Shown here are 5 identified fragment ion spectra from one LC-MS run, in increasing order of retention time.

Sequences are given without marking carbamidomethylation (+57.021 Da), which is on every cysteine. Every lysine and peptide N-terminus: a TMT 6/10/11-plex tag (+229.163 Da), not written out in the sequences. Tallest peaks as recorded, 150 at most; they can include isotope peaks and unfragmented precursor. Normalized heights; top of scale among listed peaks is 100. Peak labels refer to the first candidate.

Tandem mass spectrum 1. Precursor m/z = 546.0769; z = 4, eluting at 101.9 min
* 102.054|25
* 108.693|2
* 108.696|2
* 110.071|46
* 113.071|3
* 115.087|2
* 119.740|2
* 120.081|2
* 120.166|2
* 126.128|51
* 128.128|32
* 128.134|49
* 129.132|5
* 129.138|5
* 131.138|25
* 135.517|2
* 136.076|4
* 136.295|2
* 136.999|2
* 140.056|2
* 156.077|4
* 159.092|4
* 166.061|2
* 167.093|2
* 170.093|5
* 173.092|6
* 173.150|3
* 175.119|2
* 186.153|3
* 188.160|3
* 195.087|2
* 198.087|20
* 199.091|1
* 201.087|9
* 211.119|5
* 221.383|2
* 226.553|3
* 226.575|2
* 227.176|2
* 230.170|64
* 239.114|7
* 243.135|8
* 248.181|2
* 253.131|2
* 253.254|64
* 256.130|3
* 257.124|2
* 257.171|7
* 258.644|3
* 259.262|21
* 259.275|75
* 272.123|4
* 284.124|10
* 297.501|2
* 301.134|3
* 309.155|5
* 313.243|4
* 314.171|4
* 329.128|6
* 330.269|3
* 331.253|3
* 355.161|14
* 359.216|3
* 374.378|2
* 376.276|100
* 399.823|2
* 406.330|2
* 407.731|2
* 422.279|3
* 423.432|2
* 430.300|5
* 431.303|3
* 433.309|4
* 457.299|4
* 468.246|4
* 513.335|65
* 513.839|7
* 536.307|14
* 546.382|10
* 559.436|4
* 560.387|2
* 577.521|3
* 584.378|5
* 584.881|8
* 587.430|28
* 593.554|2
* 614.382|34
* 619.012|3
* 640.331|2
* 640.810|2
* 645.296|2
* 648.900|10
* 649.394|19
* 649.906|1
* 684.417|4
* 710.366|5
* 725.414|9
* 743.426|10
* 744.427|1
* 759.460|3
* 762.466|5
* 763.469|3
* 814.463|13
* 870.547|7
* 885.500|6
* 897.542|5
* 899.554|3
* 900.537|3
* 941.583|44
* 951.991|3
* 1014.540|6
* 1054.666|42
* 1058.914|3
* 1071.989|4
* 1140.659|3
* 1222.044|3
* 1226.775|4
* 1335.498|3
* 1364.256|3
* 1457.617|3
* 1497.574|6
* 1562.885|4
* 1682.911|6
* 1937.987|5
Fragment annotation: 102.054 imm. E; 110.071 imm. H; 126.128 reporter; 128.128 reporter; 128.134 reporter; 129.132 reporter; 129.138 reporter; 131.138 reporter; 173.092 internal EA-CO; 201.087 internal EA; 211.119 internal TH-CO; 227.176 internal II; 230.170 whole tag; 239.114 internal TH; 243.135 internal IE; 257.171 y_2++; 272.123 internal EAA; 284.124 internal PGE; 314.171 internal EAI; 355.161 internal PGEA; 376.276 y_1+; 407.731 y_5++; 468.246 internal PGEAI; 513.335 y_2+; 559.436 a_1+; 584.378 b_7++; 587.430 b_1+; 614.382 y_3+; 648.900 b_8++; 684.417 b_9++; 725.414 y_4-H2O+; 743.426 y_4+; 744.427 y_4+ M+1; 814.463 y_5+; 870.547 b_4+; 885.500 y_6+; 941.583 b_5+; 1014.540 y_7+; 1054.666 b_6+
Match: KPGEAIIEAAETHK
Reliability: secure

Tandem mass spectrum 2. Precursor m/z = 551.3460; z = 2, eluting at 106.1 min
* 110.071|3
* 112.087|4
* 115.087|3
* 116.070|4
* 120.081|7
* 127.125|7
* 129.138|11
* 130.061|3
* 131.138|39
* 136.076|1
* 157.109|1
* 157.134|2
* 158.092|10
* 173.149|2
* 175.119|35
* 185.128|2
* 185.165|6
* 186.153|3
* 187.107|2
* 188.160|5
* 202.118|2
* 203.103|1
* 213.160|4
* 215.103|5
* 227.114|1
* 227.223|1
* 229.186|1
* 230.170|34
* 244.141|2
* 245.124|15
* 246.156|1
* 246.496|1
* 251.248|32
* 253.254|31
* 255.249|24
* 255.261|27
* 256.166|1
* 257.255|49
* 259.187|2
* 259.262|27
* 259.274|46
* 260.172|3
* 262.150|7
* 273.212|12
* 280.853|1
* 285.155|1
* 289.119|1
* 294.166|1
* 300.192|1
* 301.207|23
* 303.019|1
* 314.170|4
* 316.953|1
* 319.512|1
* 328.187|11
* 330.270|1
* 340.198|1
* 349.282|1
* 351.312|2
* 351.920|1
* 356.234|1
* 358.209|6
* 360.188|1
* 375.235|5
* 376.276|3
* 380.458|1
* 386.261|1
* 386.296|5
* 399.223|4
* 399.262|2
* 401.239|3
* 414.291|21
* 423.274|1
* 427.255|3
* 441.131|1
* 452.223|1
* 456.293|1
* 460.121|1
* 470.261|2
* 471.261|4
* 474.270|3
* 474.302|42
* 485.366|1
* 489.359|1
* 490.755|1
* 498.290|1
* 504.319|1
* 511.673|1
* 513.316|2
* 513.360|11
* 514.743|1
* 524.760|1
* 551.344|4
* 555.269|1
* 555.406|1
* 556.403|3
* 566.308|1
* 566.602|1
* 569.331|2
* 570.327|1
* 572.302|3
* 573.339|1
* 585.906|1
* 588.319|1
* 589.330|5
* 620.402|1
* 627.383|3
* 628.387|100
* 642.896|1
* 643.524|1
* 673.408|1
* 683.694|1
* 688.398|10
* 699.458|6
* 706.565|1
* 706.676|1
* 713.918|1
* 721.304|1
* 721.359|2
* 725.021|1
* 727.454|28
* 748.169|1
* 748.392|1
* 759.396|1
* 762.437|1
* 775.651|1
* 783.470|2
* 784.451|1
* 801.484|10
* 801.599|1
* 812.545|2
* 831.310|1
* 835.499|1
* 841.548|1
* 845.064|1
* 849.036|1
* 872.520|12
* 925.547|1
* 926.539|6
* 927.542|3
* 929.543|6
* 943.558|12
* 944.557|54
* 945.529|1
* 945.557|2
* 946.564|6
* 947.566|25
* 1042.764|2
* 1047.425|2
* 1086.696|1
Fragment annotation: 112.087 imm. R-NH3; 127.125 reporter; 129.138 reporter; 131.138 reporter; 157.109 y_1-H2O+; 158.092 y_1-NH3+; 175.119 y_1+; 230.170 whole tag; 244.141 y_2-H2O+; 245.124 y_2-NH3+; 262.150 y_2+; 273.212 a_1+; 300.192 internal VIS; 301.207 b_1+; 314.170 internal VDV; 328.187 internal IVD; 358.209 y_3-NH3+; 375.235 y_3+; 386.296 a_2+; 414.291 b_2+; 427.255 internal IVDV; 456.293 y_4-H2O+; 474.302 y_4+; 485.366 a_3+; 513.360 b_3+; 551.344 parent++; 572.302 y_5-NH3+; 589.330 y_5+; 628.387 b_4+; 688.398 y_6+; 699.458 a_5+; 727.454 b_5+; 783.470 y_7-H2O+; 784.451 y_7-NH3+; 801.484 y_7+
Match: AIVDVISR
Reliability: secure

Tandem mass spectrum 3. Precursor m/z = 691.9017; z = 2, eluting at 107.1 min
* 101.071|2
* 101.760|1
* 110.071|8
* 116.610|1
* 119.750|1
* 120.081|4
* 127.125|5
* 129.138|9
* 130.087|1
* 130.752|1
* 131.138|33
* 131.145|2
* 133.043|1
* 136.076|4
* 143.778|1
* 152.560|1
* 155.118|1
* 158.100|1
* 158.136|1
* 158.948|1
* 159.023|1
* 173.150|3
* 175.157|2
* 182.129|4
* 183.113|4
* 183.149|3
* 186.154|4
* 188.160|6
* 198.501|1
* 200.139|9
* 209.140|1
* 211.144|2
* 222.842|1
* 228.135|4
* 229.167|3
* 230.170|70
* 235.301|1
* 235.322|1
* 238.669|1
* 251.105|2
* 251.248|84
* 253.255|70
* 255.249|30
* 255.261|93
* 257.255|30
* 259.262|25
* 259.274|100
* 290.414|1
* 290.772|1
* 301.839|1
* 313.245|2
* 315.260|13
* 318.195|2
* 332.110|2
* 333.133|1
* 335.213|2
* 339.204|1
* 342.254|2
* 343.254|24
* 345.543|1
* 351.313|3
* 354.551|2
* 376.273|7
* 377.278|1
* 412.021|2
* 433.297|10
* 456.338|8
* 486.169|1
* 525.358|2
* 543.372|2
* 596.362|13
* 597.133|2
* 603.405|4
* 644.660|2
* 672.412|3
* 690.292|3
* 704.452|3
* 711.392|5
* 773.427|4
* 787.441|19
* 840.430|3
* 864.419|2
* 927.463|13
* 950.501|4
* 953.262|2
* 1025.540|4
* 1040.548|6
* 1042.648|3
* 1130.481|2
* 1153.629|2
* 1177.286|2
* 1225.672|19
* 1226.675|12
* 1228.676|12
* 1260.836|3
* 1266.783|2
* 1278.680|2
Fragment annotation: 127.125 reporter; 129.138 reporter; 131.138 reporter; 131.145 reporter; 136.076 imm. Y; 230.170 whole tag; 315.260 a_1+; 343.254 b_1+; 376.273 y_1+; 377.278 y_1+ M+1; 433.297 y_2+; 456.338 b_2+; 525.358 b_3-H2O+; 543.372 b_3+; 596.362 y_3+; 672.412 b_4+; 711.392 y_4+; 787.441 b_5+; 840.430 y_5+; 927.463 y_6+; 950.501 b_6+; 1040.548 y_7+
Match: LLSEDYGK
Reliability: secure

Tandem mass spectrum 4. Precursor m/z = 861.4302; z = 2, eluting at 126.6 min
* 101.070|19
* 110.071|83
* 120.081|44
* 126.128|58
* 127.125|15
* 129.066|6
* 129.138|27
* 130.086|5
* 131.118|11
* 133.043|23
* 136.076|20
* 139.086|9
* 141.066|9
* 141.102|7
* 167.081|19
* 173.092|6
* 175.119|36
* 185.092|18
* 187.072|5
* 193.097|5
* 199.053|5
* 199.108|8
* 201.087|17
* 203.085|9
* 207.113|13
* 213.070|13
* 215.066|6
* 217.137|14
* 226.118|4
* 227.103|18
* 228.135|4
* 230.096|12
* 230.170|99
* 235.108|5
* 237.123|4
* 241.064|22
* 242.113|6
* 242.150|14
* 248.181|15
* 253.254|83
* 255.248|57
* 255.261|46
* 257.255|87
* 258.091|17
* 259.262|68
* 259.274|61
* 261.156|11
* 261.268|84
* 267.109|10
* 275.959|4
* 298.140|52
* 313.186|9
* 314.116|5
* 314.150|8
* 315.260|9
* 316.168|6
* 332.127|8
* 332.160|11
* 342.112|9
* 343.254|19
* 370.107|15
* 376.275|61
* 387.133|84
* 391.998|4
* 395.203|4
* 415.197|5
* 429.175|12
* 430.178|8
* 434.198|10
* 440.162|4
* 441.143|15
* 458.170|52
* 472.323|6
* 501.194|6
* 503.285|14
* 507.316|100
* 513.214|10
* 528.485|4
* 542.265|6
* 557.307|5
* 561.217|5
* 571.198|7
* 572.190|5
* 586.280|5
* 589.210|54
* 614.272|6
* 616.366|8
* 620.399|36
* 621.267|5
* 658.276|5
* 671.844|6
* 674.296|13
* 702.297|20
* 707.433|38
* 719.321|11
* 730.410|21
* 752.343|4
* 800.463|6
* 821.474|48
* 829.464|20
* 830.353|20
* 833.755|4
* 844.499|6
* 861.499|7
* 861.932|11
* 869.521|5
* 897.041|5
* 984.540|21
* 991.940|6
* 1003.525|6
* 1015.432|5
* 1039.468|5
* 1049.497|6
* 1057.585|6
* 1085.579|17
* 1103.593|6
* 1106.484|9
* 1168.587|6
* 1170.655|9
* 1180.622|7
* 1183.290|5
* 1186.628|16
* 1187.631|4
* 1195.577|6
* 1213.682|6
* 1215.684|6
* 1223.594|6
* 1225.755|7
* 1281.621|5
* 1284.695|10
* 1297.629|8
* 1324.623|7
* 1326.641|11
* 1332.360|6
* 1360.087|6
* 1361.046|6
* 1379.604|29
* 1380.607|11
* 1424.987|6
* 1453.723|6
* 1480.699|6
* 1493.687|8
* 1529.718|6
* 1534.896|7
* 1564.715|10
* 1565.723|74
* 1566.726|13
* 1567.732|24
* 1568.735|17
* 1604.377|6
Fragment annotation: 126.128 reporter; 127.125 reporter; 129.138 reporter; 133.043 imm. C(cam); 175.119 y_1+; 230.170 whole tag; 315.260 a_1+; 343.254 b_1+; 434.198 y_4+; 503.285 b_2+; 616.366 b_3+; 702.297 y_7-NH3+; 719.321 y_7+; 730.410 b_4+; 1003.525 b_6+; 1085.579 b_7-NH3+; 1106.484 y_10+; 1379.604 y_12+; 1380.607 y_12+ M+1; 1529.718 b_12-H2O+
Match: LCINICVGESGDR
Reliability: probable

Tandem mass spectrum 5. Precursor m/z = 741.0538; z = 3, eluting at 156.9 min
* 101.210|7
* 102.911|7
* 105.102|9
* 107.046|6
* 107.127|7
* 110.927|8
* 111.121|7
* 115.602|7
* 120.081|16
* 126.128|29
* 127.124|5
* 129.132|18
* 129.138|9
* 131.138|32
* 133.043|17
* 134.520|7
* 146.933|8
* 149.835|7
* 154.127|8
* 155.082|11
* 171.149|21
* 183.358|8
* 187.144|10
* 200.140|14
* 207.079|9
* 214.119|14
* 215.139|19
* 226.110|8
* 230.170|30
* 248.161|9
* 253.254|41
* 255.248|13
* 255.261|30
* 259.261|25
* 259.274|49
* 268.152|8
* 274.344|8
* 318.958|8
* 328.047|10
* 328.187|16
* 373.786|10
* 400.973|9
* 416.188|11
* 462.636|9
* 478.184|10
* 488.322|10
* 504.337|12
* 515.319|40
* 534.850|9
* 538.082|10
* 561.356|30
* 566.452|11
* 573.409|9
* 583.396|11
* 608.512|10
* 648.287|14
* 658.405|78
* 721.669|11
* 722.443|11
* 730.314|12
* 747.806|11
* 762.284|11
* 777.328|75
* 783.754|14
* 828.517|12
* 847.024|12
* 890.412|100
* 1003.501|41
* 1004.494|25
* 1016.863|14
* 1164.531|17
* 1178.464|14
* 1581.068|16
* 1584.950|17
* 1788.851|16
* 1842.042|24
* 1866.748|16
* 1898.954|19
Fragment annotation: 126.128 reporter; 127.124 reporter; 129.132 reporter; 129.138 reporter; 131.138 reporter; 133.043 imm. C(cam); 230.170 whole tag; 504.337 y_3+; 561.356 y_4+; 648.287 b_3+; 658.405 y_5+; 777.328 b_4+; 828.517 y_7+; 890.412 b_5+; 1003.501 b_6+; 1788.851 b_14+
Match: EECEIICMVGLPGAGK
Reliability: secure

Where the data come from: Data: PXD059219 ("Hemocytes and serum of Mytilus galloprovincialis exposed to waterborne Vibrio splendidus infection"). Taxonomy: Mytilus galloprovincialis. Sample conditions: run type: fraction series; material: hemocytes; tmt mix: 5 control and 5 Vibrio splendidus infected pools; fraction: high pH fraction 5. The proteins had been digested by trypsin. Mass spectrometer used: LTQ Orbitrap Elite.